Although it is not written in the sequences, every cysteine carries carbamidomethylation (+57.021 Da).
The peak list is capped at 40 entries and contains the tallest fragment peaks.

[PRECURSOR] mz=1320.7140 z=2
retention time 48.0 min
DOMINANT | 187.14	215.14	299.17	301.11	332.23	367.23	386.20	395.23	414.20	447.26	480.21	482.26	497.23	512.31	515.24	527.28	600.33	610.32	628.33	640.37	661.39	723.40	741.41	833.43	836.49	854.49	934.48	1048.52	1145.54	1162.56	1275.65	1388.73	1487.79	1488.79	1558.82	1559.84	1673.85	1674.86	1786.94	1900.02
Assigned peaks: 1275.65 -> y12 | 610.32 -> b6-H2O | 1162.56 -> y11 | 661.39 -> y6 | 628.33 -> b6 | 723.40 -> b7-H2O | 1388.73 -> y13 | 741.41 -> b7 | 497.23 -> b5-H2O | 1674.86 -> y16 iso1 | 414.20 -> internal LDQG | 833.43 -> y8 | 1673.85 -> y16 | 515.24 -> b5 | 1900.02 -> y18 | 187.14 -> a2 | 332.23 -> y3 | 1048.52 -> y10 | 1488.79 -> y14 iso1 | 301.11 -> internal DQG | 447.26 -> y4 | 1487.79 -> y14 | 934.48 -> y9 | 215.14 -> b2 | 836.49 -> b8-H2O | 299.17 -> internal QGL | 1786.94 -> y17 | 854.49 -> b8 | 600.33 -> a6 | 1558.82 -> y15 | 1145.54 -> y11-NH3
Possible sequences: {"TLDQGLILLDAVILNNTGDTIDGKK": "99%"}
Error: -9.4 ppm | Share of listed intensity explained: 85% | Backbone bonds with an ion: 17 of 24 | Source protein: Alanine--tRNA ligase (alaS, A5FIP9) | Organism: Flavobacterium johnsoniae

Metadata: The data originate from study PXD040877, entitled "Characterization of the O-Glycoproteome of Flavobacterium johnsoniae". Sample from Flavobacterium johnsoniae UW101. Enzyme used for proteolysis: trypsin. The peptides were measured on Orbitrap Fusion Lumos.